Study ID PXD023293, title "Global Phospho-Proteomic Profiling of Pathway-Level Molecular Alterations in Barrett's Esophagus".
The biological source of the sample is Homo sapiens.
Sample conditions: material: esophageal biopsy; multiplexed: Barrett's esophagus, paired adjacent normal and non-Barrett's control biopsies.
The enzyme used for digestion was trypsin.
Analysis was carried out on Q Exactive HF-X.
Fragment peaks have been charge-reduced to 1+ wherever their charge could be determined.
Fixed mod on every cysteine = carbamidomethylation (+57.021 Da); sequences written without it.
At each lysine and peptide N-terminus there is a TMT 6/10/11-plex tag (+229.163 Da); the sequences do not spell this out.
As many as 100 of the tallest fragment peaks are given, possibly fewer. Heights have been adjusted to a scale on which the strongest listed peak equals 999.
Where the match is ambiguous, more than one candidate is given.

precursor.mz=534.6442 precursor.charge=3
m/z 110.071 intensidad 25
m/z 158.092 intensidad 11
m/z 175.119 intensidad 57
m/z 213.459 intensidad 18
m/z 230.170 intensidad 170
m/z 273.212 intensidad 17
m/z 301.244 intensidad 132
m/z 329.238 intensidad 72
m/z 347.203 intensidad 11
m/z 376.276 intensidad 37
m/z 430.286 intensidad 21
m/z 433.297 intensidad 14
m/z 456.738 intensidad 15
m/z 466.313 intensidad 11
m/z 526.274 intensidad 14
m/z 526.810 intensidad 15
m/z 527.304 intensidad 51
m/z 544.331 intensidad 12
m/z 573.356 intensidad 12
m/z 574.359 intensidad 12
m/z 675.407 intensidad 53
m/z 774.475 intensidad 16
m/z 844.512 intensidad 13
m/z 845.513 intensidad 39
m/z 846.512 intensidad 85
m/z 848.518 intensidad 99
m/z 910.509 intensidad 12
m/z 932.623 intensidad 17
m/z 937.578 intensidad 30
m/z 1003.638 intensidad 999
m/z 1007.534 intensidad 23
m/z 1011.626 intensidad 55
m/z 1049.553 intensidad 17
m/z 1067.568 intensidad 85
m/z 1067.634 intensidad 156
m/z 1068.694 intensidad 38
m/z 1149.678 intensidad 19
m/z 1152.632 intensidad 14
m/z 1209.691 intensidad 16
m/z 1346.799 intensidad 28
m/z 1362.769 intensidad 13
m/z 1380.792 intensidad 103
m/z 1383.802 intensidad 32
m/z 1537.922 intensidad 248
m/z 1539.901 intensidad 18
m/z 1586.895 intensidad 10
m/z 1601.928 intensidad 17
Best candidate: VM[Oxidation]DQHKLTR, probability 0.90
Modified residues: oxidation on M2
Molecular formula: C63[13C]8H122N18[15N]2O19S
Mass error: -1.1 ppm
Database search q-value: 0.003
Source protein: Ezrin (EZR, P15311)
Species: Homo sapiens
Stretches of unproven order: M2-D3, Q4-T8
Peak identities: 230.170 [whole tag] | 301.244 [a1] | 329.238 [b1] | 175.119 [y1] | 1011.626 [y6] | 527.304 [b3-CH4SO] | 110.071 [immonium H] | 1149.678 [b6-CH4SO] | 1601.928 [prec] | 1209.691 [y8-CH4SO] | 158.092 [y1-NH3]